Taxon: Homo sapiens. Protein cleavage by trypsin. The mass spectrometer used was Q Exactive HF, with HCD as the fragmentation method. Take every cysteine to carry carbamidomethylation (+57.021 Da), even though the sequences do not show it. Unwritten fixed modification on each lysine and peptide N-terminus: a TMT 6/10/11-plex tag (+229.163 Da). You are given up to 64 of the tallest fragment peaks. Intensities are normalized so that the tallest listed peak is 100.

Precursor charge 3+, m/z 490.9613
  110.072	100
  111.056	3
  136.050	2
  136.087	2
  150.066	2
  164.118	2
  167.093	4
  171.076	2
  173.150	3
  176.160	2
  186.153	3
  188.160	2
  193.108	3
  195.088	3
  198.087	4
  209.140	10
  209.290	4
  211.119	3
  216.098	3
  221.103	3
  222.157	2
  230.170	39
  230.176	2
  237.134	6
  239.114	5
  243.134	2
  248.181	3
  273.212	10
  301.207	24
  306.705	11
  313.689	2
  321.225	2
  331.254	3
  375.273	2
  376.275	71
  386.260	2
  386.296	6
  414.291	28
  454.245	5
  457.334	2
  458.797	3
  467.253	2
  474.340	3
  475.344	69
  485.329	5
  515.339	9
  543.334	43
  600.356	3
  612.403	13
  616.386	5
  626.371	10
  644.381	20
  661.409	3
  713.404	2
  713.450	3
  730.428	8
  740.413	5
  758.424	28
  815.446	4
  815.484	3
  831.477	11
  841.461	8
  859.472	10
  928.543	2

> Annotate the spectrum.
y1 at 376.275; y2 at 475.344; y3 at 612.403; y3(2+) at 306.705; y4 at 713.450; y6 at 928.543; b1 at 301.207; b2 at 414.291; b3 at 543.334; b4 at 644.381; b5 at 758.424; b6 at 859.472; y2-H2O at 457.334; b4-H2O at 626.371; b5-H2O at 740.413; b6-H2O at 841.461; a1 at 273.212; a2 at 386.296; a3 at 515.339; a4 at 616.386; a5 at 730.428; a6 at 831.477; int. TN-H2O at 198.087; int. HV-CO at 209.140; int. TH-CO at 211.119; int. TN at 216.098; int. TH-H2O at 221.103; int. HV at 237.134; int. TH at 239.114; int. LE at 243.134; immonium H at 110.072; intact tag at 230.170

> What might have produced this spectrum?
ALETNTHVK
Match confidence: high, 99%